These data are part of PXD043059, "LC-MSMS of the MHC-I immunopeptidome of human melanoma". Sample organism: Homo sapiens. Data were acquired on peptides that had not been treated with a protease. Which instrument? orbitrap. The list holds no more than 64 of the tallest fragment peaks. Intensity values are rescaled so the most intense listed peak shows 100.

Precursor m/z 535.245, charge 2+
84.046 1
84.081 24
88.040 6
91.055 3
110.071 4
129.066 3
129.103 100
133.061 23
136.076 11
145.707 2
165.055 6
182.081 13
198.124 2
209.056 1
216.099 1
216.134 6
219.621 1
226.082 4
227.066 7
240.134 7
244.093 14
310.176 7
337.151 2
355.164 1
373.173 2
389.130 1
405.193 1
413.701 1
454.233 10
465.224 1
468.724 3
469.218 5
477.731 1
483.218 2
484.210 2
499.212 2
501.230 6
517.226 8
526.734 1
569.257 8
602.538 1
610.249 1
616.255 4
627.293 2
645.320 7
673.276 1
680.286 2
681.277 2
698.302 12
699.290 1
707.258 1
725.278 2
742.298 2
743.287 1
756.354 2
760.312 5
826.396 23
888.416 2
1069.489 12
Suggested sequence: DQKEDGSKY
Match confidence: high
Other contenders: none found
Monoisotopic mass: 1068.4724 Da; Bond coverage: 8 of 8; Protein match: Activity-dependent neuroprotector homeobox protein (ADNP, Q9H2P0); Position in protein: 928-936
Assigned peaks:
ion	m/z
imm. K-NH3	84.081
y7	826.396
b2	244.093
y1	182.081
y6	698.302
imm. Y	136.076
y4	454.233
y5	569.257
b2-NH3	227.066
y2	310.176
a1	88.040
SK internal	216.134
b4	501.230
y8-NH3++	469.218
b7	760.312
b5	616.255
b2-H2O	226.082
y8-H2O++	468.724
y6-H2O	680.286
b4-H2O	483.218
SK-H2O internal	198.124
KED internal	373.173
b4-NH3	484.210
y6-NH3	681.277
b8	888.416
b7-H2O	742.298
EDGS internal	389.130
p-NH3++	526.734
b7-NH3	743.287
b6	673.276
y7++	413.701
a2	216.099
imm. E-H2O	84.046
b3-NH3	355.164
y8++	477.731